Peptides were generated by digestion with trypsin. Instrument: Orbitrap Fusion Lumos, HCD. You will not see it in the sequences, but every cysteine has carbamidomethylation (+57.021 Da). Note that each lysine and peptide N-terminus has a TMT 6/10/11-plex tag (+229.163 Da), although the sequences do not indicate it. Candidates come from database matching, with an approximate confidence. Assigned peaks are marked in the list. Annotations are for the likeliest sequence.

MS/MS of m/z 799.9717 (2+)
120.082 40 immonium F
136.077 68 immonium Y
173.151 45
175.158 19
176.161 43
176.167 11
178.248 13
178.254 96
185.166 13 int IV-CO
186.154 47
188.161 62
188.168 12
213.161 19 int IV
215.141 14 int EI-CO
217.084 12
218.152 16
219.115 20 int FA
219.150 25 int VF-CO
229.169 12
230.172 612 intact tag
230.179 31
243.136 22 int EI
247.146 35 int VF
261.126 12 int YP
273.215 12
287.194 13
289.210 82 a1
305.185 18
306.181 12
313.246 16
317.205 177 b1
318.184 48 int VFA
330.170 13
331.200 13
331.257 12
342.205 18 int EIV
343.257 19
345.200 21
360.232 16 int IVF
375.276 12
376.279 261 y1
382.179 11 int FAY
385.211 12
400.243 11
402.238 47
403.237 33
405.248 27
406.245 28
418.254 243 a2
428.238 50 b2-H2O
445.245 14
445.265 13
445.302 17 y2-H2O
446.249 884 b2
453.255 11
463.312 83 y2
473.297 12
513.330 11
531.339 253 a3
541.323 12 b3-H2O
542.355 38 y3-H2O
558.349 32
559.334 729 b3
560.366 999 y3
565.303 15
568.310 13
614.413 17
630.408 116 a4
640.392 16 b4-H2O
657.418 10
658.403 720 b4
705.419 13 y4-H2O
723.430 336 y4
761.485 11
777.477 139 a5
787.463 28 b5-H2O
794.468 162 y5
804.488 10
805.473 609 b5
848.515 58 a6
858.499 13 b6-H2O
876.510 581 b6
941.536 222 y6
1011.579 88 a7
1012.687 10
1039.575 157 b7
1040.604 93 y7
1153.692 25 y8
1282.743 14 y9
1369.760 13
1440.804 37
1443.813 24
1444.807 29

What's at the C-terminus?
K, lysine.

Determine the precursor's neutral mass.
1597.929 Da, from (m/z − 1.00728) × 2.

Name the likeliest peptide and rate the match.
SEIVFAYPSK (0.99)

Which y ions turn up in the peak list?
y1, y2, y3, y4, y5, y6, y7, y8 and y9.

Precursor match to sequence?
The calculated m/z is 799.9633, so the error is +10.4 ppm.

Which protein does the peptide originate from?
Uncharacterized protein (Dhaf_2184, B8FSK7), residues 337 to 346.

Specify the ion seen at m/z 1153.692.
What appears at m/z 1153.692 is y8, namely the last 8 residues (IVFAYPSK), charge 1+.